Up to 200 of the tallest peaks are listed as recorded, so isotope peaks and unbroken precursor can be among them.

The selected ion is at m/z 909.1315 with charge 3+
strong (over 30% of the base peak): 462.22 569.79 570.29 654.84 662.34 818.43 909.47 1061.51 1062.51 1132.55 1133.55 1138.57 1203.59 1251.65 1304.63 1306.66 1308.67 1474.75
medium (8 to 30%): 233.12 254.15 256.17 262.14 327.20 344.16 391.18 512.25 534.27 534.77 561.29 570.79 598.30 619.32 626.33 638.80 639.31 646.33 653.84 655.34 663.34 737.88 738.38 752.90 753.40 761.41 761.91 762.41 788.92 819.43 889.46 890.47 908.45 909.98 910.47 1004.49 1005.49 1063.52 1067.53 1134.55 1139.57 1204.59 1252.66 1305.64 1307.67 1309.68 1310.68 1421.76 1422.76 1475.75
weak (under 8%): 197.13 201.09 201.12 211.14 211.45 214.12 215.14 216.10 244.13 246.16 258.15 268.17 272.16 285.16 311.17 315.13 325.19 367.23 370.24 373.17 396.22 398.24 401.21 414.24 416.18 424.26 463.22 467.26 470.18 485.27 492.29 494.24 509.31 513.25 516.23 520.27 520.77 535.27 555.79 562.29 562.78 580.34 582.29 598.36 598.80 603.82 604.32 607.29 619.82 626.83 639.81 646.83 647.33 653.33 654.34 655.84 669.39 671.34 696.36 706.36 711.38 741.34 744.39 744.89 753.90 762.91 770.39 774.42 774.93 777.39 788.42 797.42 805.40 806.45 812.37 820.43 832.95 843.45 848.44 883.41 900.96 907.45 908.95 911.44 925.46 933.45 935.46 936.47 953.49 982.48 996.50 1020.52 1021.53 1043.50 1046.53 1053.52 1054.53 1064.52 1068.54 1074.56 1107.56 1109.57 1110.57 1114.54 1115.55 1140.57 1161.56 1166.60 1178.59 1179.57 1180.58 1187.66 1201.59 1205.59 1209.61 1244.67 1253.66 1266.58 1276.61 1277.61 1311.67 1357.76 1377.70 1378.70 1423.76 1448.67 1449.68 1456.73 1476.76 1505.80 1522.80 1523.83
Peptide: AALAASLAHM[+15.9949]NALGLTAAGDAGVTVAEDK
Estimated probability: 99%
Precursor mass error: -0.9 ppm
Intensity explained: 73%
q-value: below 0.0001
Neutral mass: 2724.373 Da
Residues the ladder does not order: A1-L3, D28-K29
Labelled peaks: 262.14 is y2, 391.18 is y3, 462.22 is y4, 561.29 is y5, 662.34 is y6, 761.41 is y7, 818.43 is y8, 889.46 is y9, 1004.49 is y10, 1061.51 is y11, 1132.55 is y12, 1203.59 is y13, 1304.63 is y14, 1474.75 is y16, 737.88 is y16++, 256.17 is b3, 327.20 is b4, 398.24 is b5, 485.27 is b6, 598.36 is b7, 669.39 is b8, 806.45 is b9, 953.49 is b10, 1067.53 is b11, 534.27 is b11++, 1138.57 is b12, 569.79 is b12++, 1251.65 is b13, 626.33 is b13++, 1308.67 is b14, 654.84 is b14++, 1421.76 is b15, 711.38 is b15++, 1522.80 is b16, 761.91 is b16++, 797.42 is b17++, 832.95 is b18++, 244.13 is y2-H2O, 373.17 is y3-H2O, 494.24 is y10-NH3++, 1043.50 is y11-H2O, 1114.54 is y12-H2O, 1456.73 is y16-H2O, 467.26 is b6-H2O, 580.34 is b7-H2O, 1074.56 is b12-CH4SO, 1187.66 is b13-CH4SO, 1244.67 is b14-CH4SO, 646.33 is b14-NH3++, 1357.76 is b15-CH4SO, 752.90 is b16-H2O++, 788.42 is b17-H2O++, 788.92 is b17-NH3++, 370.24 is a5, 1110.57 is a12, 197.13 is int LT-H2O, 201.09 is int AE, 201.12 is int SL, 215.14 is int LT, 254.15 is int ASL-H2O, 258.15 is int GVT, 272.16 is int ASL, 315.13 is int AAGD, 470.18 is int AHM[+15.9949]N, 463.22 is y4 iso1, 534.77 is b11++ iso1, 535.27 is b11++ iso2, 562.29 is y5 iso1, 570.29 is b12++ iso1, 570.79 is b12++ iso2, 626.83 is b13++ iso1, 646.83 is b14-NH3++ iso1, 647.33 is b14-NH3++ iso2, 655.34 is b14++ iso1, 655.84 is b14++ iso2, 663.34 is y6 iso1, 738.38 is y16++ iso1, 753.40 is b16-H2O++ iso1, 753.90 is b16-H2O++ iso2, 762.41 is b16++ iso1, 762.91 is b16++ iso2, 819.43 is y8 iso1, 820.43 is y8 iso2, 890.47 is y9 iso1, 1005.49 is y10 iso1, 1062.51 is y11 iso1, 1063.52 is y11 iso2, 1064.52 is y11 iso3, 1068.54 is b11 iso1, 1115.55 is y12-H2O iso1, 1133.55 is y12 iso1, 1134.55 is y12 iso2, 1139.57 is b12 iso1, 1140.57 is b12 iso2, 1204.59 is y13 iso1, 1205.59 is y13 iso2, 1252.66 is b13 iso1, 1253.66 is b13 iso2, 1305.64 is y14 iso1, 1309.68 is b14 iso1, 1310.68 is b14 iso2, 1311.67 is b14 iso3, 1422.76 is b15 iso1, 1423.76 is b15 iso2, 1475.75 is y16 iso1, 1476.76 is y16 iso2

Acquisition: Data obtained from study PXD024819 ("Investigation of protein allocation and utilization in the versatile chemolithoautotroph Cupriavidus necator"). Sample species: Cupriavidus necator H16. Experimental condition: strain: H16 (DSM 428); genome: GCA_000009285.2; material: whole cells; setting: chemostat steady state; medium: minimal medium, ammonium limitation (fructose carbon source); dilution rate: 0.25 per hour. Cleavage enzyme: trypsin. For these measurements the instrument was Q Exactive HF and fragmentation was done by HCD.